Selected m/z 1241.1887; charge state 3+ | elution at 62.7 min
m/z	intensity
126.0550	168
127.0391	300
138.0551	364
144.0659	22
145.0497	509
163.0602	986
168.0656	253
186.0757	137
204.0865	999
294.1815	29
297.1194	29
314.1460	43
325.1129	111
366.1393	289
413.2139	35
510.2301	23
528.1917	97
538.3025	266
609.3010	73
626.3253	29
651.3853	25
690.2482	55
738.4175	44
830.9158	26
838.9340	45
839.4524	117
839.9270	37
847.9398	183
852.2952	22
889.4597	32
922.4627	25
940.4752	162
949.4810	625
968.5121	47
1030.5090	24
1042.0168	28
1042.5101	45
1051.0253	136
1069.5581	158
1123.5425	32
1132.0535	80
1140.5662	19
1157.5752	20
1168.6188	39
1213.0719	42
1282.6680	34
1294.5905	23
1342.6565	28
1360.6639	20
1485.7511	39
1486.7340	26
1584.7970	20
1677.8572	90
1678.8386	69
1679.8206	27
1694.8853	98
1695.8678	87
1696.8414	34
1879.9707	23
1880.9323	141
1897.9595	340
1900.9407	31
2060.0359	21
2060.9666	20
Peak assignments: 138.0551 -> HexNAc fragment, 144.0659 -> HexNAc fragment, 168.0656 -> HexNAc-2H2O, 186.0757 -> HexNAc-H2O, 204.0865 -> HexNAc, 294.1815 -> y2, 297.1194 -> b3-NH3, 314.1460 -> b3, 366.1393 -> HexHexNAc, 413.2139 -> b4, 510.2301 -> b5-NH3, 528.1917 -> Hex2HexNAc, 538.3025 -> y4, 609.3010 -> b6-NH3, 626.3253 -> b6, 651.3853 -> y5, 738.4175 -> y6, 847.9398 -> Y0^2+, 949.4810 -> Y1^2+, 968.5121 -> y8, 1051.0253 -> Y2^2+, 1069.5581 -> y9, 1132.0535 -> Y3^2+, 1157.5752 -> b11, 1168.6188 -> y10, 1213.0719 -> Y4^2+, 1282.6680 -> y11, 1694.8853 -> Y0, 1897.9595 -> Y1
ID: QGQVN[+2026.6870]VTETSLPFFK (good, 90%)
Mods: an N-glycan of composition HexNAc2Hex10 on N5 | Precursor mass error: -2.8 ppm | Bonds covered: 9 of 14 | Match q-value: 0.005 | Species: Aspergillus oryzae | Measured neutral mass: 3720.544 Da

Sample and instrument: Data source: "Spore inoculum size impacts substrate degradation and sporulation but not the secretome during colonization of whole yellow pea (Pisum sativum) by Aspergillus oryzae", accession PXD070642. Species listed for the study: Lathyrus oleraceus and Aspergillus oryzae RIB40. Aqueous extracts of colonized peas; SDC lysis, TCEP/CAA reduction-alkylation, Lys-C/trypsin digestion, C18 cleanup; nanoLC C18 85 min gradient, Orbitrap Exploris 480 DDA HCD, technical triplicates. Sample conditions: material: aqueous extract of colonized pea; time: 7 days; medium: whole yellow pea (solid-state fermentation). Proteins were proteolysed with trypsin. Acquisition instrument: Orbitrap Exploris 480.